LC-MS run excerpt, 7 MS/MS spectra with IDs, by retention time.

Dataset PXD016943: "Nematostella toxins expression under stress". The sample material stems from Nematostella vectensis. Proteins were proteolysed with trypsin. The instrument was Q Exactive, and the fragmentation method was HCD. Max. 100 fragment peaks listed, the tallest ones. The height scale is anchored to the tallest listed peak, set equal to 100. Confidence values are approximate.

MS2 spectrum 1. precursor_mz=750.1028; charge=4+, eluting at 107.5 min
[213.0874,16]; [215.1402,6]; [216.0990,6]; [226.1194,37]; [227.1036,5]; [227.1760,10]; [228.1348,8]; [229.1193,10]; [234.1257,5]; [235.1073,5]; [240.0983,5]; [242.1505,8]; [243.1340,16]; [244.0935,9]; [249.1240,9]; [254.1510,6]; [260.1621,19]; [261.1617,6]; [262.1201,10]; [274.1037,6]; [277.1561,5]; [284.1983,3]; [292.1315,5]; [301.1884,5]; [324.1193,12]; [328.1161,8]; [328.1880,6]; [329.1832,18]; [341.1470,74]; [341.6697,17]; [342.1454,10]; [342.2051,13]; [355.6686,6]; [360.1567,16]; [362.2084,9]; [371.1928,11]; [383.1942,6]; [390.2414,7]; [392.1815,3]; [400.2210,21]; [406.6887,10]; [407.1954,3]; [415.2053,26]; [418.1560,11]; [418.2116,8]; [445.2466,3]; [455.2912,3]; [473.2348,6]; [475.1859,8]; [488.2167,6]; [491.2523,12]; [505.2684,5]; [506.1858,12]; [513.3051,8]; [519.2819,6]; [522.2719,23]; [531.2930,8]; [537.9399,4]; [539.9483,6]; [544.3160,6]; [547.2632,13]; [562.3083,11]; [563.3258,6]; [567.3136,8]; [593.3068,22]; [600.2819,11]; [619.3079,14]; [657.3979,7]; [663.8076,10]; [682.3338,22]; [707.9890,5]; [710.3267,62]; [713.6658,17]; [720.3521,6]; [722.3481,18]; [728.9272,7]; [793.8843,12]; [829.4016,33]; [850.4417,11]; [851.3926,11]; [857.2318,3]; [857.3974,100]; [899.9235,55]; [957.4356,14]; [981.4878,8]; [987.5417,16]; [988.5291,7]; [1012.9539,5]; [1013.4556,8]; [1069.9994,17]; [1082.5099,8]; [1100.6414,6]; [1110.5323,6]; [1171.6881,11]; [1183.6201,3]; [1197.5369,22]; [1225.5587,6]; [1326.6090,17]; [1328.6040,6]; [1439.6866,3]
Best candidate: FRENYFPQDPDFITDEMKEAPSYR isolated at M+2
Estimated probability: 0.99
Modified residues: none; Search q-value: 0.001; Measured neutral mass: 2996.382 Da (M+2 peak)
Fragment matches: 213.09 = internal DP, 215.14 = internal IT, 216.10 = internal EN-CO, 226.12 = internal PQ, 244.09 = internal EN, 261.16 = internal FI, 328.12 = internal DPD, 329.18 = internal KEA, 341.15 = internal PQD, 355.67 = b5(2+), 360.16 = internal PDF, 362.21 = internal FIT, 415.21 = b3-H2O, 475.19 = internal DPDF, 488.22 = internal FPQD, 491.25 = y8(2+), 522.27 = y4, 547.26 = b4, 593.31 = y5, 600.28 = y15(3+), 663.81 = y11(2+), 682.33 = a5, 710.33 = b5, 713.67 = y18(3+), 720.35 = y12(2+), 722.35 = y6, 793.88 = y13(2+), 829.40 = a6, 850.44 = y7, 851.39 = y14(2+), 857.40 = b6, 899.92 = y15(2+), 957.44 = y16(2+), 981.49 = y8, 1012.95 = y17-NH3(2+), 1013.46 = y17-NH3(2+) 13C, 1070.00 = y18(2+), 1082.51 = b8, 1110.53 = y9, 1197.54 = b9, 1225.56 = y10, 1326.61 = y11, 1439.69 = y12

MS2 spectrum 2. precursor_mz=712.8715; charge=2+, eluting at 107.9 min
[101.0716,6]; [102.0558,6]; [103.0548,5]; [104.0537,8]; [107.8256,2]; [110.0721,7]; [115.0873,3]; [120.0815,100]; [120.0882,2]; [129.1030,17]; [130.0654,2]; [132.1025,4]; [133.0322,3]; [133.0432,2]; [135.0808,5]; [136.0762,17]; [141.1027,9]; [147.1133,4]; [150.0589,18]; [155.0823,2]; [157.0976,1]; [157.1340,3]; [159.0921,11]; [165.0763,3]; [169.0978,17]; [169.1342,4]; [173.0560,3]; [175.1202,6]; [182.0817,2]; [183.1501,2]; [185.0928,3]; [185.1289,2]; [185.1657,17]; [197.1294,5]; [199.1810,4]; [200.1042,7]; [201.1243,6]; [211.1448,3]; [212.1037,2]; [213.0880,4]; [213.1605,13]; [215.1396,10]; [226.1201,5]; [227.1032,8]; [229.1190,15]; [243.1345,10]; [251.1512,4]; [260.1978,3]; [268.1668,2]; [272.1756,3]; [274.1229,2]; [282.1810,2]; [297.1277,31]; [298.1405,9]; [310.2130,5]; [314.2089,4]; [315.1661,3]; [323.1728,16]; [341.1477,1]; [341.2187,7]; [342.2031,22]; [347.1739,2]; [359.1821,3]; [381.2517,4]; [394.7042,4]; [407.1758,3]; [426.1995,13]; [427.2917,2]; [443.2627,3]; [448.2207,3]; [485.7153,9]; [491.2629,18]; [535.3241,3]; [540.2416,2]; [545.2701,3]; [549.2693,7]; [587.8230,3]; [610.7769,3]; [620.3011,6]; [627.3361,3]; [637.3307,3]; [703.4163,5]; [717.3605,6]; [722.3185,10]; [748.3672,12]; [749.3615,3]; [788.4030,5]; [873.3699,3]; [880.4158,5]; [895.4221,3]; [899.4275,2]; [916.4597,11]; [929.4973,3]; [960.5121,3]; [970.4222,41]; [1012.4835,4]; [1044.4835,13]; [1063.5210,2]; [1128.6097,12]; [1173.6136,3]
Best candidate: IVPAPGPAPEAQFM
Estimated probability: 0.99
Modified residues: none; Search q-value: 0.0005; Measured neutral mass: 1423.728 Da
Fragment matches: 101.07 = imm(Q), 102.06 = imm(E), 104.05 = imm(M), 120.08 = imm(F), 150.06 = y1, 185.17 = a2, 213.16 = b2, 226.12 = internal APG, 268.17 = internal VPA, 297.13 = y2, 298.14 = internal APE, 310.21 = b3, 323.17 = internal PAPG, 347.17 = internal AQF, 381.25 = b4, 407.18 = y3-H2O, 426.20 = internal PEAQ, 491.26 = internal PAPGPA, 535.32 = b6, 549.27 = internal PGPAPE, 703.42 = b8, 722.32 = y6, 1044.48 = y10, 1128.61 = b12

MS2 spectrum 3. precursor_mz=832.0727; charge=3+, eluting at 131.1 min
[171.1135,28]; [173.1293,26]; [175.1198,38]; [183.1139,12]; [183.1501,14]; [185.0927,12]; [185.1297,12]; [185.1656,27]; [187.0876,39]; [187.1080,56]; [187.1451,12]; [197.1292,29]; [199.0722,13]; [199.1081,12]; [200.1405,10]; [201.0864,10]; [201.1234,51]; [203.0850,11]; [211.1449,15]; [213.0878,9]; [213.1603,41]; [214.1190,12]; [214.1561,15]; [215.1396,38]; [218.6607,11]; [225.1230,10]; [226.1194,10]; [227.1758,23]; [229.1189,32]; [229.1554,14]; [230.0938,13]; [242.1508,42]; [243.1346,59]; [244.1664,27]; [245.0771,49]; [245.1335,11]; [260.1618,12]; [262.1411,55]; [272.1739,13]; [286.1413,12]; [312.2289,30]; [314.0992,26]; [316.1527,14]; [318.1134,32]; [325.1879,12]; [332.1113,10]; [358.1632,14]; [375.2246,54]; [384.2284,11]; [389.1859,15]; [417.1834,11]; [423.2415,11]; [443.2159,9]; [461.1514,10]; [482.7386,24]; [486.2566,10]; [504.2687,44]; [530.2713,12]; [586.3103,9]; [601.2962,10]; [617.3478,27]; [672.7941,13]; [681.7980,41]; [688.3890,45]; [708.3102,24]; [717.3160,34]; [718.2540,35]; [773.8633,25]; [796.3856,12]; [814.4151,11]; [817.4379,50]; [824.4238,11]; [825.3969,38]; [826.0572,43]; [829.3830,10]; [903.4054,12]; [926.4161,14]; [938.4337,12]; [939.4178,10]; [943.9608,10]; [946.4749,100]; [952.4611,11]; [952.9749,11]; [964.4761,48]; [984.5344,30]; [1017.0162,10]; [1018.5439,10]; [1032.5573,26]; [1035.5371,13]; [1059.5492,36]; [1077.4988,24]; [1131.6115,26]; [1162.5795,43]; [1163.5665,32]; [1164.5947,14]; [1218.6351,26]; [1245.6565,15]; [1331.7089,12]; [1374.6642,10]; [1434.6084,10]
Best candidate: ESDEKMRELEDALEEAIELDK isolated at M+2
Estimated probability: 0.99
Modified residues: none; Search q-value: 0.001; Measured neutral mass: 2493.196 Da (M+2 peak)
Fragment matches: 199.07 = b2-H2O, 262.14 = y2, 314.10 = b3-H2O, 332.11 = b3, 358.16 = internal LED, 375.22 = y3, 389.19 = internal EKM, 443.22 = internal ALEE, 461.15 = b4, 486.26 = y4-H2O, 504.27 = y4, 617.35 = y5, 672.79 = b11-H2O(2+), 681.80 = b11(2+), 688.39 = y6, 708.31 = b12-H2O(2+), 717.32 = b12(2+), 773.86 = b13(2+), 817.44 = y7, 825.40 = prec-H2O(3+), 829.38 = b14-H2O(2+), 938.43 = b16(2+), 943.96 = y16-NH3(2+), 946.47 = y8, 952.46 = y16(2+), 1059.55 = y9, 1374.66 = y12

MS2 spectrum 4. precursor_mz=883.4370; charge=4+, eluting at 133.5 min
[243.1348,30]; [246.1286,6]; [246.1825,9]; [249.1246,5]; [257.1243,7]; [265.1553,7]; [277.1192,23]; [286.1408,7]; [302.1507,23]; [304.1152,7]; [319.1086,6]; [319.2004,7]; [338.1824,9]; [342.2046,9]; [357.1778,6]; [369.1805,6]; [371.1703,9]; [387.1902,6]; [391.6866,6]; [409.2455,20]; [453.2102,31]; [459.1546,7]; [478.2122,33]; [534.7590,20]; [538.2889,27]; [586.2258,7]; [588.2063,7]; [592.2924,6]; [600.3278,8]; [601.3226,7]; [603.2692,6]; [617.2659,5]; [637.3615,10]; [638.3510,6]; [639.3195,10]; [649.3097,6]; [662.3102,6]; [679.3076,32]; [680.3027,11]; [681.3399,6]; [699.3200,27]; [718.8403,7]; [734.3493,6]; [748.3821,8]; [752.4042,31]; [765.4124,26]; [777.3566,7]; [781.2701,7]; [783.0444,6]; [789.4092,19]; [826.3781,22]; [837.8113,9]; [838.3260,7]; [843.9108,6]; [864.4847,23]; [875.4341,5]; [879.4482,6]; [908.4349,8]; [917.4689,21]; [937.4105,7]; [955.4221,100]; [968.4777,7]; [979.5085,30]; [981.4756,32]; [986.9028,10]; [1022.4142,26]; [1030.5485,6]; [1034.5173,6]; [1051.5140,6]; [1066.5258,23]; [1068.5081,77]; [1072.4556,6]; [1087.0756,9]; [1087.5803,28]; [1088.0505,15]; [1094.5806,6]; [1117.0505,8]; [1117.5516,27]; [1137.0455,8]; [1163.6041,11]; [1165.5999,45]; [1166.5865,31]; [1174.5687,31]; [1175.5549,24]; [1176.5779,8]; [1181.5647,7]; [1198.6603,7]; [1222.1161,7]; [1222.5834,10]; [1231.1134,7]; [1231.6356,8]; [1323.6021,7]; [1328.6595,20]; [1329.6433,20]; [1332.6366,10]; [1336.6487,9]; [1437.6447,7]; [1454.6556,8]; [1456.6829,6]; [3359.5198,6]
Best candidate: THVDPEFELLDTGIFEDNKYWDVQVEYVK isolated at M+2
Estimated probability: 0.99
Modified residues: none; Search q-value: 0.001; Measured neutral mass: 3529.719 Da (M+2 peak)
Fragment matches: 243.13 = internal EL, 246.18 = y2, 249.12 = internal EF-CO, 277.12 = internal EF, 338.18 = b3, 342.20 = internal LLD, 357.18 = internal QVE, 387.19 = internal LDTG, 409.25 = y3, 453.21 = b4, 478.21 = b8(2+), 534.76 = b9(2+), 538.29 = y4, 592.29 = internal NKYW, 637.36 = y5, 679.31 = b6, 718.84 = b13-H2O(2+), 734.35 = b19(3+), 748.38 = y6-NH3, 765.41 = y6, 826.38 = b7, 864.48 = y7, 937.41 = b8-H2O, 955.42 = b8, 979.51 = y8, 981.48 = y15(2+), 1066.53 = y17(2+), 1068.51 = b9, 1117.05 = y18(2+), 1117.55 = y18(2+) 13C, 1165.60 = y9, 1174.57 = y19(2+), 1181.56 = b10, 1222.12 = y20-H2O(2+), 1222.58 = y20-NH3(2+), 1231.11 = y20(2+), 1328.66 = y10, 1437.64 = b24-H2O(2+)

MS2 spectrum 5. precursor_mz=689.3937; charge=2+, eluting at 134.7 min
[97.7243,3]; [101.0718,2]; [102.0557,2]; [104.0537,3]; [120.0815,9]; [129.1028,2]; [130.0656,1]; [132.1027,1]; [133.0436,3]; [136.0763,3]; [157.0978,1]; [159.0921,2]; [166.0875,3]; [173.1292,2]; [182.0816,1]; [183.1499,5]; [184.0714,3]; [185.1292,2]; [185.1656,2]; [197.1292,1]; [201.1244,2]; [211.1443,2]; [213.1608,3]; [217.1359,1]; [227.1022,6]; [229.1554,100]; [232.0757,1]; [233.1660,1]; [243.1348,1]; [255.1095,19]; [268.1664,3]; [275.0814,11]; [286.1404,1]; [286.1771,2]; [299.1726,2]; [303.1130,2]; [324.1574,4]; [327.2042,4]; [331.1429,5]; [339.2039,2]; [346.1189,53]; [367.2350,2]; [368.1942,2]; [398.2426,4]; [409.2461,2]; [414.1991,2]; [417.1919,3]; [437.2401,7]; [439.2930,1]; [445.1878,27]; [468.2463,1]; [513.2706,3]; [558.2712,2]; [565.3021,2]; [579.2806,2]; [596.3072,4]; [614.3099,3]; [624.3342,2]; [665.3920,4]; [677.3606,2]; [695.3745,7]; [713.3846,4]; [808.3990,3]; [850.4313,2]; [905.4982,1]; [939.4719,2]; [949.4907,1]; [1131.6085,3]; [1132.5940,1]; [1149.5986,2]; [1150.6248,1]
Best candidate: GAGLDVTVPEPIPL
Estimated probability: 0.99
Modified residues: none; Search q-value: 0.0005; Measured neutral mass: 1376.773 Da
Fragment matches: 101.07 = a2, 102.06 = imm(E), 132.10 = y1, 211.14 = y2-H2O, 229.16 = y2, 286.14 = internal GLD, 299.17 = b4, 324.16 = internal PEP, 414.20 = b5, 437.24 = internal PEPI, 439.29 = y4, 513.27 = b6, 596.31 = b7-H2O, 614.31 = b7, 665.39 = y6, 695.37 = b8-H2O, 713.38 = b8, 939.47 = b10, 1131.61 = b12-H2O, 1149.60 = b12

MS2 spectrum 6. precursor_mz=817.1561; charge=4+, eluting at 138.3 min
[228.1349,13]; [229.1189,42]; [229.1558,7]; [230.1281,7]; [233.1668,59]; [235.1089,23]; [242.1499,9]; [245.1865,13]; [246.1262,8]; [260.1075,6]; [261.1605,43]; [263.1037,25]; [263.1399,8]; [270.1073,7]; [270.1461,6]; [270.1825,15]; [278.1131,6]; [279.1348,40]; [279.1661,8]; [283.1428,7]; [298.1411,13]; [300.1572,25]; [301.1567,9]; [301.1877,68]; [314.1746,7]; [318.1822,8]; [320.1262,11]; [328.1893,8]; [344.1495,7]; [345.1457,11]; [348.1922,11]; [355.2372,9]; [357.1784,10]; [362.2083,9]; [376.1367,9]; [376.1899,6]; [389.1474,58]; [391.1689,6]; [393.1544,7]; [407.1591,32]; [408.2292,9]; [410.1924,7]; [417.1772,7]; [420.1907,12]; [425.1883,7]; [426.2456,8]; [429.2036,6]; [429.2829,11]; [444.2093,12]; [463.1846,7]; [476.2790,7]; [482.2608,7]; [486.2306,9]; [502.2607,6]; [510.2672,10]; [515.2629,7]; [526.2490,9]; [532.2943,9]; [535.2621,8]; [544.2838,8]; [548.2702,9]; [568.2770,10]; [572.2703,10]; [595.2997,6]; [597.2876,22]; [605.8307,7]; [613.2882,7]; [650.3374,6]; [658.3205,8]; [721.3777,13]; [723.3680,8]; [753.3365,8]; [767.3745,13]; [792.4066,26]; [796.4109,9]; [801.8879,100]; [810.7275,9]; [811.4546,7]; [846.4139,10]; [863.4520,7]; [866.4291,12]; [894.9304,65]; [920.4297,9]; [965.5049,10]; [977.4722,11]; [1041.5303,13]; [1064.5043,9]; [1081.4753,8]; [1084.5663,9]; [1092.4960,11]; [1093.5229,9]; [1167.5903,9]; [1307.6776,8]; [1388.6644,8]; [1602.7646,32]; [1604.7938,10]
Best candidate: FIFSANSPAELDALWPSIEAQMC[Carbamidomethyl]QEKPGK isolated at M+1
Estimated probability: 0.90
Modified residues: carbamidomethylation on C23; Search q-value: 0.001; Measured neutral mass: 3264.595 Da (M+1 peak)
Fragment matches: 233.17 = a2, 261.16 = b2, 298.14 = internal PAE, 300.16 = internal LDA, 301.19 = y3, 314.17 = internal AEL, 348.19 = internal IFS, 408.23 = b3, 420.19 = internal FSAN, 429.28 = y4, 526.25 = internal PAELD, 597.29 = internal PAELDA, 658.32 = y17(3+), 767.37 = b7, 801.89 = y14(2+), 846.41 = y7, 894.93 = y15(2+), 1064.50 = b10, 1602.76 = y14

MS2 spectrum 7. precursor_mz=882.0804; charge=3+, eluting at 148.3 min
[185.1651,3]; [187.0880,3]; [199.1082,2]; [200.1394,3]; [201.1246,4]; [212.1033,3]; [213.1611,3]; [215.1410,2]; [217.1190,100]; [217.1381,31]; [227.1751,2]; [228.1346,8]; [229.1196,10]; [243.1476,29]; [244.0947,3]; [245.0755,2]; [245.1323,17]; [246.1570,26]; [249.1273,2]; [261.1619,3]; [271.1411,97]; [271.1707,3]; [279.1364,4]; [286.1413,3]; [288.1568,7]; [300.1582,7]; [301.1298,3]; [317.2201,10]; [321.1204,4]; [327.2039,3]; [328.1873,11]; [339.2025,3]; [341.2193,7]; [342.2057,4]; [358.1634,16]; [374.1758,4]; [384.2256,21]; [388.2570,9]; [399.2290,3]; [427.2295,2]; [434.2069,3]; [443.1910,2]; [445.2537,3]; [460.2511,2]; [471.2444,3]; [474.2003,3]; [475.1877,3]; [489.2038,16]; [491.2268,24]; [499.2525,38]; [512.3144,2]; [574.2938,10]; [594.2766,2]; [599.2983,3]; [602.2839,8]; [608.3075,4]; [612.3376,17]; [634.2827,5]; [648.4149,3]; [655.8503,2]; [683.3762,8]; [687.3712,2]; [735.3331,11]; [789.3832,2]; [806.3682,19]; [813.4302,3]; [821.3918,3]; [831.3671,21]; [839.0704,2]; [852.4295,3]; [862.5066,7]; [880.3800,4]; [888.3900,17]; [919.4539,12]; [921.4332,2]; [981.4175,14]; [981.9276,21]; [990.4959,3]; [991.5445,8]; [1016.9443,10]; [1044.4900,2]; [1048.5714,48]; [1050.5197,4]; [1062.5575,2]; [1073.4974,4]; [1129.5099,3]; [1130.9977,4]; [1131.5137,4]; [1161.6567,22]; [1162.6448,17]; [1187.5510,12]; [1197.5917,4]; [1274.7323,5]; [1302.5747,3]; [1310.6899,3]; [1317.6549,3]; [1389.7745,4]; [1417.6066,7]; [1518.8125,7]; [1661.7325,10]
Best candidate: [Carbamyl]-GAVLDLAWNPFDDHMIATGSEDAR
Estimated probability: 0.90
Modified residues: carbamylation on the N-terminus; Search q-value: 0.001; Measured neutral mass: 2643.219 Da
Fragment matches: 185.17 = internal VL-CO, 201.12 = internal LD-CO, 212.10 = internal NP, 213.16 = internal VL, 217.14 = internal MI-CO, 229.12 = internal LD, 243.15 = a3, 245.08 = internal ED, 245.13 = internal MI, 246.16 = y2, 271.14 = b3, 300.16 = internal DLA, 301.13 = internal WN, 328.19 = internal VLD, 342.21 = internal LDL, 384.23 = b4, 474.20 = internal NPFD, 475.19 = internal PFDD, 499.25 = b5, 594.28 = y11(2+), 612.34 = b6, 634.28 = y6, 683.38 = b7, 735.33 = y7, 806.37 = y8, 831.37 = y15(2+), 888.39 = y16(2+), 919.45 = y9, 1016.94 = y18(2+), 1073.50 = y19(2+), 1131.00 = y20(2+), 1187.55 = y11, 1302.57 = y12, 1417.61 = y13, 1661.73 = y15